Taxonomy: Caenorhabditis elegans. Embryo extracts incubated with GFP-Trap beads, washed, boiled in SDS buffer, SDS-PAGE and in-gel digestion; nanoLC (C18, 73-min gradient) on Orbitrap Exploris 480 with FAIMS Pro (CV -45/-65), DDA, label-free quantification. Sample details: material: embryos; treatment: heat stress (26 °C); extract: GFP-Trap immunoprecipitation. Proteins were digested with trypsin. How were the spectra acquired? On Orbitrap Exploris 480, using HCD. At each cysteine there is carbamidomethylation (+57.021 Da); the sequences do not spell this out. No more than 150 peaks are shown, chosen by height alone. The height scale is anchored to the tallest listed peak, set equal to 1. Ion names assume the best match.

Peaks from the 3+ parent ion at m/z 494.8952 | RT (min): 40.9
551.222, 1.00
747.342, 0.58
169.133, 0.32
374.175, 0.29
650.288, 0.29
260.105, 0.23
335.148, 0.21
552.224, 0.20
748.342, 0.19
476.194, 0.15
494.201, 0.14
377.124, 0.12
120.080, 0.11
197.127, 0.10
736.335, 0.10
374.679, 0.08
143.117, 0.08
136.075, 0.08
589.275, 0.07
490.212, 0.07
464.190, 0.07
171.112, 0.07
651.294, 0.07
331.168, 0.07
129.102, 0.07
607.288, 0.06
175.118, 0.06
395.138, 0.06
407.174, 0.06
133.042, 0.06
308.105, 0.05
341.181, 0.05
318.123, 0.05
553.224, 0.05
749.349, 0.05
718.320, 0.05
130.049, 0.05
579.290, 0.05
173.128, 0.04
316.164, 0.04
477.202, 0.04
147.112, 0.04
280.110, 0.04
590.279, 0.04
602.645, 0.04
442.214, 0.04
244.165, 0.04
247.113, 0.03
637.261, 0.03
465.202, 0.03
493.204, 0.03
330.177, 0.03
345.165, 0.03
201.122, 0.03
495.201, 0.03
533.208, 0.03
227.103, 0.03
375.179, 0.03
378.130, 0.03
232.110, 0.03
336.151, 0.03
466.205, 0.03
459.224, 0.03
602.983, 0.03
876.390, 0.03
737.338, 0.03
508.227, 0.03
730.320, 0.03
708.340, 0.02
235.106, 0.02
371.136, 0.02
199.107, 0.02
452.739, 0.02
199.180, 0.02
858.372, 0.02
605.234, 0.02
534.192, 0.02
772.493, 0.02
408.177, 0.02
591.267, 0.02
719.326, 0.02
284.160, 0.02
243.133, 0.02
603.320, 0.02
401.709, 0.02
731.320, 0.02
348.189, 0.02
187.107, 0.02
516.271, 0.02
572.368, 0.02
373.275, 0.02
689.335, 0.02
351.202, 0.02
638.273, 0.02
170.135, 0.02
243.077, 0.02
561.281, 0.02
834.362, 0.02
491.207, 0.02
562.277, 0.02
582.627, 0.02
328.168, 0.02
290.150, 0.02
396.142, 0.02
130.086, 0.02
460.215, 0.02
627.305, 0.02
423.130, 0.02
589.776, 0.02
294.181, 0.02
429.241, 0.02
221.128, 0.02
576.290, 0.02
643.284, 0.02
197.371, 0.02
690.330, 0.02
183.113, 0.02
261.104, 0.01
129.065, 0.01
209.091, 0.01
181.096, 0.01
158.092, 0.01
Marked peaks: 175.118 y1+, 335.148 y2+, 464.190 y3+, 551.222 y4+, 650.288 y5+, 747.342 y6+, 374.175 y6++, 876.390 y7+, 260.105 b2+, 407.174 b3+, 607.288 b5+, 736.335 b6+, 158.092 y1-NH3+, 318.123 y2-NH3+, 533.208 y4-H2O+, 534.192 y4-NH3+, 730.320 y6-NH3+, 858.372 y7-H2O+, 476.194 b4-H2O+, 589.275 b5-H2O+, 718.320 b6-H2O+, 232.110 a2+, 579.290 a5+, 708.340 a6+, 169.133 internal PV-CO, 173.128 internal SI-CO, 183.113 internal SI-H2O, 187.107 internal VS, 197.127 internal PV, 199.107 internal EP-CO, 201.122 internal SI, 209.091 internal EP-H2O, 227.103 internal EP, 235.106 internal FS, 243.133 internal IE, 280.110 internal CF-CO, 284.160 internal PVS, 308.105 internal CF, 330.177 internal FSI-H2O, 348.189 internal FSI, 377.124 internal CFS-H2O, 395.138 internal CFS, 120.080 imm. F, 133.042 imm. C(cam), 170.135 internal PV-CO iso1, 336.151 y2+ iso1, 374.679 y6++ iso1, 375.179 y6++ iso2, 378.130 internal CFS-H2O iso1, 396.142 internal CFS iso1, 408.177 b3+ iso1, 552.224 y4+ iso1, 553.224 y4+ iso2, 590.279 b5-H2O+ iso1, 651.294 y5+ iso1, 719.326 b6-H2O+ iso1, 731.320 y6-NH3+ iso1, 737.338 b6+ iso1, 748.342 y6+ iso1, 749.349 y6+ iso2
Best candidate: VCFSIEPVSECR
Certainty: 99%
Modified residues: only the fixed ones
Theoretical neutral mass: 1481.6643 Da
Precursor error: -0.3 ppm
Intensity explained: 74%
Cleavages seen: 9 of 11
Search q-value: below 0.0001
Measured neutral mass: 1481.664 Da